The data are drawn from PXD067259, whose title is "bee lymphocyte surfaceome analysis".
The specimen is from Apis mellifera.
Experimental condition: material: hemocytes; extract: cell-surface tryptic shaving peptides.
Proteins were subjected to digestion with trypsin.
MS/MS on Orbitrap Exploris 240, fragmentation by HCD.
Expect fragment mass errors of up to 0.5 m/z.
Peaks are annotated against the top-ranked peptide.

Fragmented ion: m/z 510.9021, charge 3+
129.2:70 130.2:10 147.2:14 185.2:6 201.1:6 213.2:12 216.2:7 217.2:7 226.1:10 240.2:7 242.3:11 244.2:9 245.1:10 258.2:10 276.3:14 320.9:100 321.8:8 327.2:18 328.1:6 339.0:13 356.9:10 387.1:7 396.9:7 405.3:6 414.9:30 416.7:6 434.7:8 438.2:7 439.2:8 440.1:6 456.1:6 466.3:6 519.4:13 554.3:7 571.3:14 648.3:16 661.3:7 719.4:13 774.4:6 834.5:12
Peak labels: 129.2 y(1)-H2O, 147.2 y(1), 242.3 b(2), 258.2 y(2)-H2O, 276.3 y(2), 405.3 y(3), 519.4 y(4), 648.3 y(5), 719.4 y(6), 834.5 y(7)
Best hit: LKPDNEDAENEEK
Match confidence: high
Modifications: none; Calculated monoisotopic mass: 1529.6845 Da; Precursor mass error: -0.0 ppm; Explained intensity: 33%; Backbone bonds with an ion: 8 of 12; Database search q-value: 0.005; Organism: Apis mellifera; Precursor neutral mass: 1529.684 Da; Residues whose order the peaks leave open: L1-K2, P3-E6